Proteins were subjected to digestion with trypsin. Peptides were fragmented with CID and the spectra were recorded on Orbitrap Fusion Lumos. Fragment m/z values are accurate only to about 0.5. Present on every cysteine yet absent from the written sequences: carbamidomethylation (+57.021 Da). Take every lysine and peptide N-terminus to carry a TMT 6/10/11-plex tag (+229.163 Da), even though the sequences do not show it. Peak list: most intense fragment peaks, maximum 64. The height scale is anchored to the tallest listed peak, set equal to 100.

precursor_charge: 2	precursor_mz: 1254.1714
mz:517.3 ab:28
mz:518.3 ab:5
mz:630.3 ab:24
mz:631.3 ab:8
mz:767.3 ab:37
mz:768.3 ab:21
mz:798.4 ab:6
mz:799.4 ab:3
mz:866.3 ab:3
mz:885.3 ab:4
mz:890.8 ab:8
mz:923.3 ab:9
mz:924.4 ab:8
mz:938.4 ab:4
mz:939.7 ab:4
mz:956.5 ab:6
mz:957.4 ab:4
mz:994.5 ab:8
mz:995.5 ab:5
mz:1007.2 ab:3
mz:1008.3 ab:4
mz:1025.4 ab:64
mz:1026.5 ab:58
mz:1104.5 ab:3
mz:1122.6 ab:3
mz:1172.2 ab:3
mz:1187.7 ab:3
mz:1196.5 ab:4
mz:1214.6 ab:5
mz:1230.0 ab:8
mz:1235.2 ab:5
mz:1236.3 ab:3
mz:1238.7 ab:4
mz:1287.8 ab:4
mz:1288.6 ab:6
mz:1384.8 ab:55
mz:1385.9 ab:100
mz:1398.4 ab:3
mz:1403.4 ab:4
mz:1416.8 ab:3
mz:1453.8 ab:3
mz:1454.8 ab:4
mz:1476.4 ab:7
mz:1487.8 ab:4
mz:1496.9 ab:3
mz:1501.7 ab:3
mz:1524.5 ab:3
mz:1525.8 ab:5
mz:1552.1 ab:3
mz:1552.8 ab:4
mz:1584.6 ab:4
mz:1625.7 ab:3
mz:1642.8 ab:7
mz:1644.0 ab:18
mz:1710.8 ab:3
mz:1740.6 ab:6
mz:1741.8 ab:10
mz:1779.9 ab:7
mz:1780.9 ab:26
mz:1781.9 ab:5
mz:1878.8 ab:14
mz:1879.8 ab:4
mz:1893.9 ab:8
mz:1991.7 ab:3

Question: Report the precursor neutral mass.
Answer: M = (m/z − 1.00728) × 2 = 2506.328 Da.

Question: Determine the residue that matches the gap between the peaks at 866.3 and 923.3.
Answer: Spacing 57.0 -> glycine (G), residue mass 57.0.

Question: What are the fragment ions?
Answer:
b3	517.3
b3 isotope	518.3
b4	630.3
b4 isotope	631.3
y4	767.3
y4 isotope	768.3
b6	798.4
b6 isotope	799.4
y5	866.3
b7	885.3
y15^2 or y16-H3PO4^2	890.8
y6	923.3
b8-H2O	938.4
b8	956.5
b8 isotope	957.4
y7	994.5
y7 isotope	995.5
b9-H3PO4	1025.4
b10-H3PO4	1122.6
y10	1287.8
y11	1384.8
y12-H3PO4	1453.8
y12-H3PO4 isotope	1454.8
b14	1584.6
b16-H3PO4	1642.8
b16	1740.6
y16-H3PO4	1779.9
y15	1780.9
y15 isotope	1781.9

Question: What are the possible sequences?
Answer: ATDIPASAS(+79.97)PPPVAGVPFFK
Conf.: almost certain

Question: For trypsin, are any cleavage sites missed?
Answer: There are none.